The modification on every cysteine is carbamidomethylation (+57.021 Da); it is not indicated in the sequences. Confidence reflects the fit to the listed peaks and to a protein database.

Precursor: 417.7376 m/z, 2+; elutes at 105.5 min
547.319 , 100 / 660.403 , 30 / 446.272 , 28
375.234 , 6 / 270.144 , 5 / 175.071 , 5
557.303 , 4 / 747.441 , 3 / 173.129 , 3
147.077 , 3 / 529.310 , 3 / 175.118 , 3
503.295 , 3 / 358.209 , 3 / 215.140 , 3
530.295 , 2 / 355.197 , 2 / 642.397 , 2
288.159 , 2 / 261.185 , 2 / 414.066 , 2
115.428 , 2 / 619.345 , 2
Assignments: y1 +R at 175.118; y4 +GTL at 446.272; y5 +T at 547.319; y6 +I at 660.403; y7 +S at 747.441; b2 +SS at 175.071; b3 +I at 288.159; y5-H2O at 529.310; y5-NH3 at 530.295; y6-H2O at 642.397; b3-H2O at 270.144; a2 at 147.077; internal-IT at 215.140
Plausible peptides:
#1 SSITGTLR [likely, 75%]
Measured neutral mass: 833.461 Da

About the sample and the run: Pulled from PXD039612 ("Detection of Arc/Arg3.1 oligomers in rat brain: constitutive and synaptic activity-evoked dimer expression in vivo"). The specimen is from Rattus norvegicus. The study asks whether Arc/Arg3.1 forms oligomers in mammalian brain, using in situ crosslinking, Arc immunoprecipitation and SDS-PAGE. Gel bands matching Arc monomer, dimer or oligomer sizes were excised and analysed by LC-MS/MS to confirm Arc in them. Dentate gyrus tissue after LTP induction in rats was compared with contralateral control tissue by immunoblotting. The peptides come from proteins digested with trypsin. Tandem mass spectra were obtained on Orbitrap Exploris 480 by means of HCD fragmentation.